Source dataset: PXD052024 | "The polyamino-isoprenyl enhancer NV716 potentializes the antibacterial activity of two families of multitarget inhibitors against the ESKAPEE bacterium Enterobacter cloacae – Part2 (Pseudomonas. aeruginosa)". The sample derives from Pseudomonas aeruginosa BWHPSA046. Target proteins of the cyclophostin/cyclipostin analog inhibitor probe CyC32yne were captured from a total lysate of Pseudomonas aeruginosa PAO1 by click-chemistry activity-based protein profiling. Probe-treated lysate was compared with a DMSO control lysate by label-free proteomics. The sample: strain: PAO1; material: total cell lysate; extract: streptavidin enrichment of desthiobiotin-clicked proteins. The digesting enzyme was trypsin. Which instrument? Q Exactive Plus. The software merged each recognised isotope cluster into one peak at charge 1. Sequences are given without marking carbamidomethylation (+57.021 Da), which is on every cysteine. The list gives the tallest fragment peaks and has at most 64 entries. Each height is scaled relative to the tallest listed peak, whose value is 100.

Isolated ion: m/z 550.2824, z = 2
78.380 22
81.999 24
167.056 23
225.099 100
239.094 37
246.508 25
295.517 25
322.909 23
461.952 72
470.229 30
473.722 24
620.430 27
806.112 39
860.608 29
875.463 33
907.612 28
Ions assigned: 875.463 y8+, 225.099 b2+
Candidates, best first:
#1 SHPVQTVM[+15.9949]GK 0.60